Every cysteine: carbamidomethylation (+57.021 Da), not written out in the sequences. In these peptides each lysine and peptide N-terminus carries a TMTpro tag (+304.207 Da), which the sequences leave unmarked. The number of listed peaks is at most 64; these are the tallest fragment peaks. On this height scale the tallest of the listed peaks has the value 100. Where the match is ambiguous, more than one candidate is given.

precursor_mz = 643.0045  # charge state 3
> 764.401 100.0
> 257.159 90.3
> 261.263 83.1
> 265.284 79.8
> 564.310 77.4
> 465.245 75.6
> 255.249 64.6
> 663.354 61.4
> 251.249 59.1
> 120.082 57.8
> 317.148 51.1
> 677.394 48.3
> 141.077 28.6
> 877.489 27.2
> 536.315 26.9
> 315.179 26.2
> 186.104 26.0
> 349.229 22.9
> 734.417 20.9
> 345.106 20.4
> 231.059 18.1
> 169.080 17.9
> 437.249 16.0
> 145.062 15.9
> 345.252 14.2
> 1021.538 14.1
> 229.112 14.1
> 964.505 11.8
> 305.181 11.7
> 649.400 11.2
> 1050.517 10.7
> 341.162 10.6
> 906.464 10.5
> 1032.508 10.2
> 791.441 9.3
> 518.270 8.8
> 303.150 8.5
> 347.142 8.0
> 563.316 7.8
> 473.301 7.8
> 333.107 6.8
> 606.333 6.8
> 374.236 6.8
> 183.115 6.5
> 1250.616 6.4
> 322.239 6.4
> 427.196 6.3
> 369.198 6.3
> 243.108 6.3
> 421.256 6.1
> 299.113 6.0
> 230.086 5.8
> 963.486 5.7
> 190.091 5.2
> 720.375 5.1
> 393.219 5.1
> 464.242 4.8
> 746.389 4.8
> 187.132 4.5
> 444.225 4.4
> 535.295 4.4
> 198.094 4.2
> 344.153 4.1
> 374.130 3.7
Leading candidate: CVIGGDGSLTGANVFR
Confidence: 99%
Modified residues: only the fixed ones
Elemental formula: C76[13C]7H136N22[15N]2O26S
Precursor mass error: -1.9 ppm
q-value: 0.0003
Precursor neutral mass: 1925.992 Da
Peptide ends: one end was not made by the enzyme
Residues the ladder does not order: V14-R16
Marked peaks:
| m/z | ion |
|---|---|
| 120.082 | immonium F |
| 145.062 | int(GS) |
| 243.108 | int(GAN) |
| 344.153 | int(TGAN) |
| 421.256 | y3 |
| 437.249 | a1 |
| 465.245 | b1 |
| 518.270 | y4-NH3 |
| 535.295 | y4 |
| 536.315 | a2 |
| 564.310 | b2 |
| 606.333 | y5 |
| 649.400 | a3 |
| 663.354 | y6 |
| 677.394 | b3 |
| 734.417 | b4 |
| 746.389 | y7-H2O |
| 764.401 | y7 |
| 791.441 | b5 |
| 877.489 | y8 |
| 906.464 | b6 |
| 963.486 | b7 |
| 1021.538 | y10 |
| 1032.508 | b8-H2O |
| 1050.517 | b8 |
| 1250.616 | y13 |

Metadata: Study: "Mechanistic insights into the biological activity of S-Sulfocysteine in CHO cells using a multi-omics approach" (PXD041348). In terms of species, the sample is from Cricetulus griseus. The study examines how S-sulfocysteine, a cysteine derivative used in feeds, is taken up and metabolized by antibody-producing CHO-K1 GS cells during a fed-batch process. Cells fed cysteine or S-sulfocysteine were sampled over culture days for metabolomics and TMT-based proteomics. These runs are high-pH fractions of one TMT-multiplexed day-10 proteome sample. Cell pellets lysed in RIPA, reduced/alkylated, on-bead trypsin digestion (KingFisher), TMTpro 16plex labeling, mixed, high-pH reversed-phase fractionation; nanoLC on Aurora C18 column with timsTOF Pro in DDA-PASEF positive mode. The proteins were cleaved with trypsin. What were the spectra measured on? timsTOF Pro.